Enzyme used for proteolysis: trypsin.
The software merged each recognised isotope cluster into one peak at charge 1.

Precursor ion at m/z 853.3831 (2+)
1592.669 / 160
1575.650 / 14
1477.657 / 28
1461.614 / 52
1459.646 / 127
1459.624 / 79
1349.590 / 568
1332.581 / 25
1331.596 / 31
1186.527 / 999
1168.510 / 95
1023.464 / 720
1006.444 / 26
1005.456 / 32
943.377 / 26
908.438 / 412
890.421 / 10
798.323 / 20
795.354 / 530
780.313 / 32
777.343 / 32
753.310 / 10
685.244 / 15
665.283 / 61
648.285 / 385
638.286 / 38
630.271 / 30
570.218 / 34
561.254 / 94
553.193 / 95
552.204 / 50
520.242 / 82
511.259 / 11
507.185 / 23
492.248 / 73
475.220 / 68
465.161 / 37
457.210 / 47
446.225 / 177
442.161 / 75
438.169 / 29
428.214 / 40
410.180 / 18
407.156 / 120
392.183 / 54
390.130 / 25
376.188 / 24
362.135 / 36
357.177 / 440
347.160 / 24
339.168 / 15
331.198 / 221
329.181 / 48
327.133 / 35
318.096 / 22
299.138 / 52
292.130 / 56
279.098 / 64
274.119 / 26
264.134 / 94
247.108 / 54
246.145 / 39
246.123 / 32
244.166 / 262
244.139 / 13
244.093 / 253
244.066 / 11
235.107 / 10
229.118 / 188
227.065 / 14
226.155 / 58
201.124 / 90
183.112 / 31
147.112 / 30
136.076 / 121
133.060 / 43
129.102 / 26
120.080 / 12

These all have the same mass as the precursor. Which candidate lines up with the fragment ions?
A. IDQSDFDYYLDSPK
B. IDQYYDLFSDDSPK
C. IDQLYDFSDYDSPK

IDQYYDLFSDDSPK, candidate B. Matches among the b and y ions: 9 for A, 17 for B and 9 for C.

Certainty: firm
Fragment assignments:
y10 1186.527
y9 1023.464
y11 1349.590
y7 795.354
b3 357.177
y8 908.438
y6 648.285
y2 244.166
internal-DQ 244.093
y3 331.198
b2 229.118
y4 446.225
y13 1592.669
y12-18 1459.646
imm(Y) 136.076
internal-DQY 407.156
y10-18 1168.510
internal-QY-28 264.134
y5 561.254
a2 201.124
b4 520.242
internal-YYD 442.161
a4 492.248
internal-YD 279.098
y2-18 226.155
internal-QY 292.130
internal-YDL 392.183
internal-YY-28 299.138
a3 329.181
y4-18 428.214
internal-FSDD 465.161
internal-YY 327.133
internal-DQYY 570.218
y7-18 777.343
y9-18 1005.456
b6-18 780.313
y1 147.112
y6-18 630.271
y12 1477.657
y1-18 129.102
y9-17 1006.444
internal-DLF 376.188
internal-SDD 318.096
b6 798.323
b3-18 339.168
y13-17 1575.650
imm(F) 120.080
y8-18 890.421
internal-FS 235.107